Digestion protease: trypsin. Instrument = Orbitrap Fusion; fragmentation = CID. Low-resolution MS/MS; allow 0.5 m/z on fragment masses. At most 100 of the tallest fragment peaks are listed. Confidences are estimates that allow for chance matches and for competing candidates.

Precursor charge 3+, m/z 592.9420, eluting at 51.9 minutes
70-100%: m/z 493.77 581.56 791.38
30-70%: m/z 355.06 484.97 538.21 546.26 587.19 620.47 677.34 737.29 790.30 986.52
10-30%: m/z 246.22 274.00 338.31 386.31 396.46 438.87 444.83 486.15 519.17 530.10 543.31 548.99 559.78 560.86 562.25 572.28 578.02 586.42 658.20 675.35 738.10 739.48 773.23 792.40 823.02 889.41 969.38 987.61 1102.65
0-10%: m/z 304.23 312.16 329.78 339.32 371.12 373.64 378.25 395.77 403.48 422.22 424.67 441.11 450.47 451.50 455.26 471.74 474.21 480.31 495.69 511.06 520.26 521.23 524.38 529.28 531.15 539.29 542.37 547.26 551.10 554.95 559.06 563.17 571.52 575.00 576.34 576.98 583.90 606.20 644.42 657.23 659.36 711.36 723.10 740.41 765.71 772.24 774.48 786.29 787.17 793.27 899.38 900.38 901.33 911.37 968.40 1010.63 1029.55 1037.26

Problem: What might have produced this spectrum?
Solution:
* (tmt)-GVC(cam)MNPVDHPHGGGN | 99%

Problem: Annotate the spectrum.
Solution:
y4	304.23
y7++	338.31
b2	386.31
y8++	395.77
y5	441.11
y10++	493.77
y6	538.21
y6 13C	539.29
b3	546.26
b3 13C	547.26
precursor-H2O+++	587.19
b9++	620.47
y7	675.35
b4	677.34
b11++	737.29
y8	790.30
b5	791.38
b5 13C	792.40
b14++	823.02
y9	889.41
y10-H2O	968.40
y10	986.52
y10 13C	987.61
b8	1102.65

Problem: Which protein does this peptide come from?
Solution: 60S ribosomal protein L8-3 (PAPYR_2809, A0ABQ8UP62), residues 694 to 708.

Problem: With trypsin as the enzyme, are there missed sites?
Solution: No, none.